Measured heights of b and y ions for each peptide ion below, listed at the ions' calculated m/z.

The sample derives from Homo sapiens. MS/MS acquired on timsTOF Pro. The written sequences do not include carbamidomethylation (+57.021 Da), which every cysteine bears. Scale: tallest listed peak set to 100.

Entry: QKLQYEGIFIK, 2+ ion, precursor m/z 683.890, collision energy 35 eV
257.161	20	b2
260.197	58	y2
370.245	40	b3
407.265	66	y3
498.303	31	b4
520.349	23	y4
577.371	100	y5
661.367	57	b5
706.413	64	y6
790.409	6	b6
847.431	62	b7
869.477	56	y7
960.515	18	b8
997.535	33	y8
1107.583	14	b9
1110.619	58	y9
1220.667	19	b10

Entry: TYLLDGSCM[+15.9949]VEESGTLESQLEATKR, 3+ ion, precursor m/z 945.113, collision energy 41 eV
265.118	100	b2
378.202	97	b3
466.762	58	y8(2+)
475.299	45	y4
491.286	45	b4
531.283	72	y9(2+)
587.825	73	y10(2+)
604.341	35	y5
606.313	20	b5
638.349	16	y11(2+)
663.335	36	b6
666.859	59	y12(2+)
710.376	51	y13(2+)
717.425	31	y6
750.367	43	b7
774.897	85	y14(2+)
839.418	46	y15(2+)
845.484	9	y7
888.952	24	y16(2+)
932.516	35	y8
962.470	44	y17(2+)
1042.485	66	y18(2+)
1057.433	19	b9
1061.559	36	y9
1086.001	59	y19(2+)
1114.512	50	y20(2+)
1156.501	17	b10
1172.026	98	y21(2+)
1174.643	23	y10
1228.568	34	y22(2+)
1275.690	48	y11
1285.110	18	y23(2+)
1285.544	8	b11
1501.619	23	b13

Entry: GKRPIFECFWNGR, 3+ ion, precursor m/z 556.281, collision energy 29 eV
232.140	20	y2
276.684	21	b5(2+)
340.169	14	y5(2+)
342.225	27	b3
346.183	72	y3
350.219	30	b6(2+)
414.740	64	b7(2+)
420.185	30	y6(2+)
494.755	12	b8(2+)
532.263	100	y4
552.362	19	b5
661.329	17	b10(2+)
663.308	21	y10(2+)
679.331	58	y5
699.430	20	b6
741.359	22	y11(2+)
828.473	18	b7
839.362	22	y6
968.404	19	y7
988.503	14	b8
1115.473	8	y8
1135.572	8	b9

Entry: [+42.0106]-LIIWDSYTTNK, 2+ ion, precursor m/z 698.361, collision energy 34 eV
261.156	67	y2
269.186	57	b2
362.203	47	y3
382.270	28	b3
463.251	49	y4
568.349	21	b4
626.314	48	y5
683.376	41	b5
713.346	35	y6
828.373	100	y7
933.472	19	b7
1014.453	67	y8
1034.519	13	b8
1127.537	27	y9
1135.567	37	b9
1240.621	31	y10

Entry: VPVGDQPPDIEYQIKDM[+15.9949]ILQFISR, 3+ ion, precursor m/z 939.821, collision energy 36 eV
296.197	67	b3
375.235	84	y3
468.245	58	b5
522.303	51	y4
596.304	100	b6
693.357	92	b7
754.419	44	y12(2+)
763.446	34	y6
905.436	57	b9
957.014	47	y15(2+)
1018.520	25	b10
1023.566	28	y8
1111.580	49	y18(2+)
1138.593	100	y9
1261.633	87	y21(2+)
1266.688	30	y10
1278.656	28	b22(2+)
1311.168	77	y22(2+)
1438.685	30	b13